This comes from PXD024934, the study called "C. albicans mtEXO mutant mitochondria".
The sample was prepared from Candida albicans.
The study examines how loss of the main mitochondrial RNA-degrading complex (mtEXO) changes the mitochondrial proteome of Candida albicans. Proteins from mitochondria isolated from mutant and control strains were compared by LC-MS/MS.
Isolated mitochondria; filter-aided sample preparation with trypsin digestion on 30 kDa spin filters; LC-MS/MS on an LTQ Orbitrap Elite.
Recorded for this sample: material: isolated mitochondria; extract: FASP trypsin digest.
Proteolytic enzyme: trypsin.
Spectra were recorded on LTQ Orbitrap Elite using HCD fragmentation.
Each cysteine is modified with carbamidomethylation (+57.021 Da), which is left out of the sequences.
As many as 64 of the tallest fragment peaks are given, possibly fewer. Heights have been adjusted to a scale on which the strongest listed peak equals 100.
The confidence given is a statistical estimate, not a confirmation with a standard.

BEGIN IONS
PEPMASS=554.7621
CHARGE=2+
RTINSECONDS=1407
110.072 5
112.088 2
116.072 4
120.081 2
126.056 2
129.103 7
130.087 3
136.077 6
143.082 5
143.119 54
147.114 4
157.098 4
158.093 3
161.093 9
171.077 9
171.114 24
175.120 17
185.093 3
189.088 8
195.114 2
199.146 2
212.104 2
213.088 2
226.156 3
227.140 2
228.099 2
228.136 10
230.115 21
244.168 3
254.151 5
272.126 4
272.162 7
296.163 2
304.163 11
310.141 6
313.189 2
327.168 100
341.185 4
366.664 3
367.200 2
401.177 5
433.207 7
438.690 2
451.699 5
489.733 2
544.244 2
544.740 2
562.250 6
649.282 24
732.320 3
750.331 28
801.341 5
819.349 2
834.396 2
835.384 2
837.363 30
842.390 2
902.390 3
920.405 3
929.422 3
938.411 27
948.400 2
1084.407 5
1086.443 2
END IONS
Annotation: y1 +R at 175.120, y2 +E at 304.163, y3 +E at 433.207, y4 +E at 562.250, y5 +S at 649.282, y6 +T at 750.331, y7 +S at 837.363, y8 +T at 938.411, b2 +GL at 171.114, b3 +T at 272.162, y1-NH3 at 158.093, y4-H2O at 544.244, y6-H2O at 732.320, y6-H2O(2+) at 366.664, y7-H2O at 819.349, y8-H2O at 920.405, b3-H2O at 254.151, b4-H2O at 341.185, a2 at 143.119, a3 at 244.168, int TS-CO at 161.093, int TS-H2O at 171.077, int TS at 189.088, immonium R-NH3 at 112.088
Putative peptide: GLTSTSEEER, 99%
PTMs: none
Theoretical neutral mass: 1107.5044 Da
Precursor mass error: +4.7 ppm
Protein match: Serine/threonine-protein kinase TOR (TOR1, A0A1D8PHX3)
Taxon: Candida albicans
Residues the ladder does not order: G1-L2